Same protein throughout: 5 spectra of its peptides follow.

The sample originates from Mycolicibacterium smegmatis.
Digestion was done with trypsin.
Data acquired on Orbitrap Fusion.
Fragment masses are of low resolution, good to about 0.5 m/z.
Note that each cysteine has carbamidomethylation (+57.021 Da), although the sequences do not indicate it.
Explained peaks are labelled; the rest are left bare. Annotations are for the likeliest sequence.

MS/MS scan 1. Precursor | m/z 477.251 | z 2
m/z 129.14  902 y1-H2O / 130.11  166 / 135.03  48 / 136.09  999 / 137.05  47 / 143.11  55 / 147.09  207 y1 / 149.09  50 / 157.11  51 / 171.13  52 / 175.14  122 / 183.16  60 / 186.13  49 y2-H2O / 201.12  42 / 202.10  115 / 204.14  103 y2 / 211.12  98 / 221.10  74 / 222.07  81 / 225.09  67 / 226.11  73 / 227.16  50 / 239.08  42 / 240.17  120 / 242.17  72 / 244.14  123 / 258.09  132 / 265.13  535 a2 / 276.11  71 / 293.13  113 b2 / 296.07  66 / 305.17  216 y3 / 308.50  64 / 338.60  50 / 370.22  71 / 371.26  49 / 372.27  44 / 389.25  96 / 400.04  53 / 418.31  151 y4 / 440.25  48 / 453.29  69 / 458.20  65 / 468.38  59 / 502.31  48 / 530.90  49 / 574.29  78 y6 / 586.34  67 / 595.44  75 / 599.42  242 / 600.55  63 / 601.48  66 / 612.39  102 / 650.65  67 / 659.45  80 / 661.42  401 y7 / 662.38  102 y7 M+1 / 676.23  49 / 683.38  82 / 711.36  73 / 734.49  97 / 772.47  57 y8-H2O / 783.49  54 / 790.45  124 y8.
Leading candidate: YESGVLTGK - 99%

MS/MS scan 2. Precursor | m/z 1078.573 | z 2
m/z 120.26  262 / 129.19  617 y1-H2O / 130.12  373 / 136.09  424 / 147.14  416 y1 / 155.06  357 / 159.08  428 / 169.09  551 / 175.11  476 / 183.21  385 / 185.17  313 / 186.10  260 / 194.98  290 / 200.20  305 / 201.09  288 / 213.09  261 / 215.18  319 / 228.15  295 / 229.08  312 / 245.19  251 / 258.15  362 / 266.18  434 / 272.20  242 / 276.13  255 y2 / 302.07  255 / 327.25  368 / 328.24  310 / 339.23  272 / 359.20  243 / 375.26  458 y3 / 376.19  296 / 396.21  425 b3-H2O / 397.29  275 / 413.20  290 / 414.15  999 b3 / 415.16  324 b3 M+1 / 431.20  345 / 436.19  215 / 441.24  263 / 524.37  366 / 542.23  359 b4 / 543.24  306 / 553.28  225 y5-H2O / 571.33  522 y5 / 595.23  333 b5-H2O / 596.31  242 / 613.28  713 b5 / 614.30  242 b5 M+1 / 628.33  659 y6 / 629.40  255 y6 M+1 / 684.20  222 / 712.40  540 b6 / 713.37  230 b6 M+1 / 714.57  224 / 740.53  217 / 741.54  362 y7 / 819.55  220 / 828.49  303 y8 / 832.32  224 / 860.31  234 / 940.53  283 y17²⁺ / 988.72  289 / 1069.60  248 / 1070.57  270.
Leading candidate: EFHQAVFEVLQSLGPVVEK - 99%

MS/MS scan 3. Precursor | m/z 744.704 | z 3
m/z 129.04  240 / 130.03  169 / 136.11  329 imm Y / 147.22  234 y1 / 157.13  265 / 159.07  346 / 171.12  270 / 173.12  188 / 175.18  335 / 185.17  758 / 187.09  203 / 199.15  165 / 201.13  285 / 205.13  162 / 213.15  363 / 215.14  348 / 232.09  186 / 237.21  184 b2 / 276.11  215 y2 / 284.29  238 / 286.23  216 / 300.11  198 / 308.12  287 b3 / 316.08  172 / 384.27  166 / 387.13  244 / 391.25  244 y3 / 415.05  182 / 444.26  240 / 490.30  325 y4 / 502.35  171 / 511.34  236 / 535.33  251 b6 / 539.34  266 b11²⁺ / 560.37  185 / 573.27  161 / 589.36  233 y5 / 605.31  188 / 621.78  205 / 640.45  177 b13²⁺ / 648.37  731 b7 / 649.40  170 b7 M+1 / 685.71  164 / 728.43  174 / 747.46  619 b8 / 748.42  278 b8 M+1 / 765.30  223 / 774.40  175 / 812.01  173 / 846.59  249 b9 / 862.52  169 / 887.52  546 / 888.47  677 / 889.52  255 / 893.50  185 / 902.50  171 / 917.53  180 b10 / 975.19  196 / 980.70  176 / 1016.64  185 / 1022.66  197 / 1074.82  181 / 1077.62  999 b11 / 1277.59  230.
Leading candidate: VHALGGIVVACSDSGGYVVDEK - 99%

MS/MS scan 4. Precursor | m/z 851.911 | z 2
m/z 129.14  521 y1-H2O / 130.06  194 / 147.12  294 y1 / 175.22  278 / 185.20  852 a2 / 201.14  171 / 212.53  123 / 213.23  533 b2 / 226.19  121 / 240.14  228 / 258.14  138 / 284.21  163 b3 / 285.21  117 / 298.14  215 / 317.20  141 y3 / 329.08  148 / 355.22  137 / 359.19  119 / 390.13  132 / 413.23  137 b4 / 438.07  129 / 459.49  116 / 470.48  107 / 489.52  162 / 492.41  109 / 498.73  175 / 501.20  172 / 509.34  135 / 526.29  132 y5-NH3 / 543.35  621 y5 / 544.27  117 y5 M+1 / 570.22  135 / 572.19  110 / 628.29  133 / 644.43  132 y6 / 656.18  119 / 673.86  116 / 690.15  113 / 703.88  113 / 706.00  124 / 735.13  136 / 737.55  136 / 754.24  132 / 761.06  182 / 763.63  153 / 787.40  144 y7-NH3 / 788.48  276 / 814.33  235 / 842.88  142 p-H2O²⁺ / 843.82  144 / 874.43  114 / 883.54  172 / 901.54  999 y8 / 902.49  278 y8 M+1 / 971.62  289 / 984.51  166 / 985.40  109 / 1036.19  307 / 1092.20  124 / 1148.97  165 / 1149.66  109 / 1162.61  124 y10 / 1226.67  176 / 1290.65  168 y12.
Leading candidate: IVAEGANM(ox)PCTPEAVK - 99%

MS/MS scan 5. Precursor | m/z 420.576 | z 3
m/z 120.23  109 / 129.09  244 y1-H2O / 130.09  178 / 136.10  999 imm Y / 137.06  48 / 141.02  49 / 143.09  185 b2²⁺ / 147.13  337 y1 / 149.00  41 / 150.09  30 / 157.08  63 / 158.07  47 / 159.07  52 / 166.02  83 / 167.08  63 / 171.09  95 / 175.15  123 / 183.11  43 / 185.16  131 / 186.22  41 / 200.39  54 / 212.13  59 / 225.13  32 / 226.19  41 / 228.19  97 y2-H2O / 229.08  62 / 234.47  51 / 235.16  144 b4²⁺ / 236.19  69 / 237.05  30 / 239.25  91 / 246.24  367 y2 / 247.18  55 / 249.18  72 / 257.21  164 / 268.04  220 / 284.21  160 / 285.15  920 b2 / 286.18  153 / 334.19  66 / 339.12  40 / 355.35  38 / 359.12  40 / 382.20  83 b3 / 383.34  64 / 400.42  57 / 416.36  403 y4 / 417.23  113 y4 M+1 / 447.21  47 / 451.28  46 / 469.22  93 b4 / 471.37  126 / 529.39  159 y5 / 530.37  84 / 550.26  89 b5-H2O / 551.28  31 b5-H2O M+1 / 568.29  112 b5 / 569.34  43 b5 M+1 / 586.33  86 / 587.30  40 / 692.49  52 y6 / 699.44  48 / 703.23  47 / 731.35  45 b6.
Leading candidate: FHPSVYLGIVK - 99%

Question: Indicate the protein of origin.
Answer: Glutamate dehydrogenase (MSMEI_5292, I7GFB9).

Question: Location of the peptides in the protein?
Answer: EFHQAVFEVLQSLGPVVEK (24-42), FHPSVYLGIVK (98-108), YESGVLTGK (191-199), VHALGGIVVACSDSGGYVVDEK (253-274), IVAEGANMPCTPEAVK (343-358).

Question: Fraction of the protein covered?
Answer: Coverage 17% (77/449 residues).